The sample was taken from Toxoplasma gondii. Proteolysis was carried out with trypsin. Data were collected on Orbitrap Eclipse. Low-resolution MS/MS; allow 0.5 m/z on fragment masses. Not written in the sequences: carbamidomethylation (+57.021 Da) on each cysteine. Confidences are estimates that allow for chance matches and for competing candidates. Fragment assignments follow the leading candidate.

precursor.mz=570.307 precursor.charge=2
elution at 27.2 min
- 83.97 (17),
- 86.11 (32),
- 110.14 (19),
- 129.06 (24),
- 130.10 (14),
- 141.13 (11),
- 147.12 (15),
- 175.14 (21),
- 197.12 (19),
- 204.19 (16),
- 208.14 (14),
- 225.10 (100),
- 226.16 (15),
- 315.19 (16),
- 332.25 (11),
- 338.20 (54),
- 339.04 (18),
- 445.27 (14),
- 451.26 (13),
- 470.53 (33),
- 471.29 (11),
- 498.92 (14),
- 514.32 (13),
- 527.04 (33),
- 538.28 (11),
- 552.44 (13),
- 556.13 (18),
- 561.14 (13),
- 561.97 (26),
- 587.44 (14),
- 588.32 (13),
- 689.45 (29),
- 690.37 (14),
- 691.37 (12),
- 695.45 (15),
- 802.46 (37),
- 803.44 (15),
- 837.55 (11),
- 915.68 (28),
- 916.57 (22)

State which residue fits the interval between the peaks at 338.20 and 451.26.
For a gap of 113.06, the match is leucine or isoleucine (L/I), with residue mass 113.08.

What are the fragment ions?
225.10: b2
338.20: b3
802.46: y7
527.04: y9++
86.11: L/I immonium
689.45: y6
915.68: y8
129.06: y1-H2O
110.14: H immonium
197.12: a2
315.19: y3-NH3
204.19: y2
695.45: b6
803.44: y7 M+1
147.12: y1
690.37: y6 M+1
445.27: y4
451.26: b4
332.25: y3

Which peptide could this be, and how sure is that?
SHLLEDIQGK, 99%

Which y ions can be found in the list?
y1, y2, y3, y4, y6, y7, y8 and y9.

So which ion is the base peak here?
At m/z 225.10: b2, corresponding to the first 2 residues (SH), charge 1+.

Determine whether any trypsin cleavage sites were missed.
Count: 0.